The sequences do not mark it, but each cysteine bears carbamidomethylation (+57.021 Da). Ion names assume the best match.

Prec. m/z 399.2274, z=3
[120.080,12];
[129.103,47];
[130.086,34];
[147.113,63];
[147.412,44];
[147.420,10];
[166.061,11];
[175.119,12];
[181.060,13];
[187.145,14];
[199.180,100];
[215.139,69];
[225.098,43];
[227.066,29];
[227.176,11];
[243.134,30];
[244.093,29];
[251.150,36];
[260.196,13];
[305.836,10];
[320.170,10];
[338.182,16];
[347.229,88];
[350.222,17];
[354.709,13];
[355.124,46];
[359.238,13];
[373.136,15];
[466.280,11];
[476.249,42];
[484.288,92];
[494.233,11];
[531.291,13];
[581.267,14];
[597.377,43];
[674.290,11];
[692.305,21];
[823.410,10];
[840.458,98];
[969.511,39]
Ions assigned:
  147.113 y1
  260.196 y2
  347.229 y3
  484.288 y4
  597.377 y5
  840.458 y7
  227.176 b2
  129.103 y1-H2O
  130.086 y1-NH3
  466.280 y4-H2O
  354.709 y6-NH3(2+)
  476.249 y8-H2O(2+)
  199.180 a2
  215.139 int(LE-CO)
  225.098 int(HS)
  243.134 int(LE)
  244.093 int(DQ)
  251.150 int(IH)
  320.170 int(IHS-H2O)
  338.182 int(IHS)
  355.124 int(EDQ-H2O)
  373.136 int(EDQ)
  494.233 int(DQIH)
Sequence: LLEDQIHSLK 99%
Explained intensity: 77% | Source protein: Uncharacterized protein LOC113503151 (LOC113503151, A0A7E5WKX5) | Neutral mass: 1194.660 Da | Order not fixed by the main ion series: D4-Q5

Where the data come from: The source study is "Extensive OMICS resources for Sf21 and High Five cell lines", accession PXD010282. Species in the dataset: Spodoptera frugiperda and Trichoplusia ni. The sample: strain: High Five; material: cells; extract: tryptic peptides, high pH reversed-phase prefractionated; method: MaxQuant Andromeda peak list, HCD FTMS. Protein cleavage by trypsin. The peak lists were processed by MaxQuant, which moves fragments of known charge to their 1+ m/z.